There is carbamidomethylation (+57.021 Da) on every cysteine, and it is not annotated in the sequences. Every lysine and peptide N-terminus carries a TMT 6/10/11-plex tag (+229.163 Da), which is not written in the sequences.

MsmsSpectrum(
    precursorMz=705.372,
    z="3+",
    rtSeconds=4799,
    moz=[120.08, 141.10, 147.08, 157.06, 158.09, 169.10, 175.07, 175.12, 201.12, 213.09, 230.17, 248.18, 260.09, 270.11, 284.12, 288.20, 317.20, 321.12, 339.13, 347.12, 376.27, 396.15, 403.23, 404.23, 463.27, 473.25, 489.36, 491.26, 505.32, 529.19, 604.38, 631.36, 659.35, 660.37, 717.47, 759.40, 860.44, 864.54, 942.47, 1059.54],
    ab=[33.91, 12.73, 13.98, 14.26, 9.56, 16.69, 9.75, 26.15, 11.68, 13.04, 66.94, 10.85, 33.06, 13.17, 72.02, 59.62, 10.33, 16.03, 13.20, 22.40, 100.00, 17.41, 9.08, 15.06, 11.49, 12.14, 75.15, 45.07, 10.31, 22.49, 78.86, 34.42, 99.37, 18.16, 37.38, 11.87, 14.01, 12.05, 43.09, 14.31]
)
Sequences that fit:
1) SSSPAPADIAQTVQEDLR (confidence 99%)
Modifications: only the fixed ones
Elemental formula: C86[13C]4H149N24[15N]O33
Monoisotopic mass: 2113.0854 Da
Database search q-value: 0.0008
Taxon: Homo sapiens
Observed mass: 2113.094 Da
Annotated peaks:
175.12 y1 +R
288.20 y2 +L
403.23 y3 +D
759.40 y6 +VQE
860.44 y7 +T
1059.54 y9 +AQ
317.20 b1 +S
404.23 b2 +S
491.26 b3 +S
659.35 b5 +PA
942.47 b8 +PAD
158.09 y1-NH3
473.25 b3-H2O
463.27 a3
631.36 a5
284.12 internal PAD
230.17 intact tag

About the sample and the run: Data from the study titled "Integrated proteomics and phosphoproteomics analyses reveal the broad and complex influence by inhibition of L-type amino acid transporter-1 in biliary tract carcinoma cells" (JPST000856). This one is from Homo sapiens. Sample details: strain: KKU-213; material: biliary tract cancer cells; extract: IMAC phosphopeptide enrichment. The proteins underwent trypsin digestion. Source instrument: Q Exactive.